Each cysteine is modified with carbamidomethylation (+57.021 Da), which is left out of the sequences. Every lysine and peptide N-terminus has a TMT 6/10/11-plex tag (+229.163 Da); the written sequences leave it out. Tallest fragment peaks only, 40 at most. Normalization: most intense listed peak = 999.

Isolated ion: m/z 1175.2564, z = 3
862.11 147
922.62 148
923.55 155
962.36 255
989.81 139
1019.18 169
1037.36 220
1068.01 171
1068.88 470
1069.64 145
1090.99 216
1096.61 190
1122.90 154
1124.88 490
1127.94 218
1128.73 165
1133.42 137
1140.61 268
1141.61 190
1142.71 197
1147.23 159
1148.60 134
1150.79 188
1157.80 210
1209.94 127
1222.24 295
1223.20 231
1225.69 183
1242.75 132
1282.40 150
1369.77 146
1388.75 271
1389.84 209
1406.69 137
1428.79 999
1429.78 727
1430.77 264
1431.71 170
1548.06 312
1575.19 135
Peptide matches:
  YDAPFVFAEVNADVVDWIQQDDGSVHK picked at isotope +1 (0.35)
  YDAPFVFAEVN(deam)ADVVDWIQQDDGSVHK (0.05)
Precursor neutral mass: 3522.747 Da (M+1 peak)
Assigned peaks for the leading candidate: 922.62 (b6) | 1096.61 (y8-H2O) | 1127.94 (y18++) | 1140.61 (b8) | 1141.61 (b8 iso1) | 1225.69 (y9-NH3) | 1242.75 (y9)

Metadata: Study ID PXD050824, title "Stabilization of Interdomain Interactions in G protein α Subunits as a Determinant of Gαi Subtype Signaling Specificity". The sample analysed here came from Homo sapiens. Digestion was done with trypsin. Measured on Orbitrap Fusion (CID). Expect fragment mass errors of up to 0.5 m/z.